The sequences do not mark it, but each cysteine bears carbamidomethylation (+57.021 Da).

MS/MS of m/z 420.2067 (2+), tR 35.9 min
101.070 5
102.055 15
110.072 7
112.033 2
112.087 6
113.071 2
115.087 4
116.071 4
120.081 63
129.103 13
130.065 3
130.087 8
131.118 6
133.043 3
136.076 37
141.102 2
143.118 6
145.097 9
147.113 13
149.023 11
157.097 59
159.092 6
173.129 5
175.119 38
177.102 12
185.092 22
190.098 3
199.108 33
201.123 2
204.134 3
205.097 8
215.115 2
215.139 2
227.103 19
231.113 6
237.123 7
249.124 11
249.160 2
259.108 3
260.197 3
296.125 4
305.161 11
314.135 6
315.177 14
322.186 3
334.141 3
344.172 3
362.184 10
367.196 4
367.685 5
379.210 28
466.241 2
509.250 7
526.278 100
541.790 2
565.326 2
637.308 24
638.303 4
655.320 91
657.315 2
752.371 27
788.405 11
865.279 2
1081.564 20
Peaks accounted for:
175.119  y1 +R
322.186  y2 +F
379.210  y3 +G
526.278  y4 +F
655.320  y5 +E
752.371  y6 +P
185.092  b2 +SP
314.135  b3 +E
305.161  y2-NH3
362.184  y3-NH3
509.250  y4-NH3
637.308  y5-H2O
367.685  y6-H2O++
296.125  b3-H2O
157.097  a2
177.102  int(FG-CO)
199.108  int(PE-CO)
205.097  int(FG)
227.103  int(PE)
334.141  int(EFG)
102.055  immonium E
112.087  immonium R-NH3
120.081  immonium F
Call: SPEFGFR (prob. 99%)
PTMs: none | Elemental formula: C39H54N10O11 | Calculated mass: 838.3974 Da | Precursor mass error: +1.8 ppm | Backbone bonds with an ion: 6 of 6 | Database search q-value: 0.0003 | From protein: Glycogen synthase (glgA, S6A4N1) | Precursor neutral mass: 838.399 Da | Order not shown by the fragments: none

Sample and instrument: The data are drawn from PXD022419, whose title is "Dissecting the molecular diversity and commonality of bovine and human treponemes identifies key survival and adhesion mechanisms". Sample details: organism: Treponema pedis; material: cell pellet. Proteins were cut into peptides with trypsin. Measured on Q Exactive.